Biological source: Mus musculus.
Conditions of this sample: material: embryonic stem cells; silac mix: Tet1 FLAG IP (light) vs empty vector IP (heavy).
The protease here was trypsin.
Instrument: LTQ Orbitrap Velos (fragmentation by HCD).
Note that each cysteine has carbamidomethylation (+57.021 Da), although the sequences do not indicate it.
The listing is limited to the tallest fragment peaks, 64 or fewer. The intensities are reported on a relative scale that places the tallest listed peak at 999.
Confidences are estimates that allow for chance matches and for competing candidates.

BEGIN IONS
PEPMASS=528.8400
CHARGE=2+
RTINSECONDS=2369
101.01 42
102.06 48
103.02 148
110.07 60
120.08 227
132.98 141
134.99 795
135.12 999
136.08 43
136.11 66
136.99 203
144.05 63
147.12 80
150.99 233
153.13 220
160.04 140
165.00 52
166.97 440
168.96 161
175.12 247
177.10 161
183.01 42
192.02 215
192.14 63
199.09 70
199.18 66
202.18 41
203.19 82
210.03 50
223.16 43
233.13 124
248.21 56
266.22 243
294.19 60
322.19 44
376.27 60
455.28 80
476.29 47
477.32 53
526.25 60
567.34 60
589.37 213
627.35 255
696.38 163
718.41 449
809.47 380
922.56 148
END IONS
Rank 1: K(+6.02)LLEATELK(+6.02)
Posterior probability: 99%
Modifications: a heavy SILAC label on K1 and a heavy SILAC label on K9; Elemental formula: C35[13C]12H85N11O15; Calculated monoisotopic mass: 1055.6629 Da; Precursor error: +2.4 ppm; Matched intensity: 31%; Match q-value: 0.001; Protein match: Spectrin alpha chain, non-erythrocytic 1 (Sptan1, P16546); Neutral mass: 1055.665 Da; Residues the ladder does not order: A5-E7
Labelled peaks: 102.06 is imm E, 135.12 is y1-H2O+, 136.11 is y1-NH3+, 153.13 is y1+, 248.21 is b2+, 266.22 is y2+, 567.34 is y5+, 696.38 is y6+, 809.47 is y7+, 922.56 is y8+